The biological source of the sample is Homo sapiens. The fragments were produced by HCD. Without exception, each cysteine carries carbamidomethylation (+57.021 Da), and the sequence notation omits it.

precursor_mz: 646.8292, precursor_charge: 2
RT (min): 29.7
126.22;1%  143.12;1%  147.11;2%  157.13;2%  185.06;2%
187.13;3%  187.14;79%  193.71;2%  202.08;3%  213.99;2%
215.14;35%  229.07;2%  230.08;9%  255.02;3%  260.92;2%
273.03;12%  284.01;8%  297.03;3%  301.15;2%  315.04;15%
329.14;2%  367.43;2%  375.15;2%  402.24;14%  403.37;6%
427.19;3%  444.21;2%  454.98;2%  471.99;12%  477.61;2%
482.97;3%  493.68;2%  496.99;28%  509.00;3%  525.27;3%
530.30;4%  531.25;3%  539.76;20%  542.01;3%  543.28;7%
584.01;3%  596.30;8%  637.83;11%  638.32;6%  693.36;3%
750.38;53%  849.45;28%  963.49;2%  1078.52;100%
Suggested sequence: TLN(deam)NVGYQGPTK, probability 95%; or TLNN(deam)VGYQGPTK, probability 5%
Chemical formula: C56H89N15O20
Precursor mass error: +2.3 ppm
Explained intensity: 76%
Cleavages seen: 9 of 11
Protein match: Leucine-rich repeat flightless-interacting protein 1 (LRRFIP1, Q32MZ4)
Location: 268-279
Observed mass: 1291.644 Da
Order taken from the database: G9-T11
Annotated peaks (first sequence): 1078.52 is y10, 187.14 is a2, 750.38 is y7, 215.14 is b2, 849.45 is y8, 539.76 is y10^2, 402.24 is y4, 637.83 is prec-H2O^2, 230.08 is N(deam)N internal, 596.30 is y11^2, 543.28 is b5, 638.32 is prec-NH3^2, 530.30 is y5, 693.36 is y6, 531.25 is y10-NH3^2, 525.27 is b5-H2O, 202.08 is N(deam)N-CO internal, 427.19 is b4-NH3, 963.49 is y9, 444.21 is b4, 329.14 is N(deam)NV internal, 147.11 is y1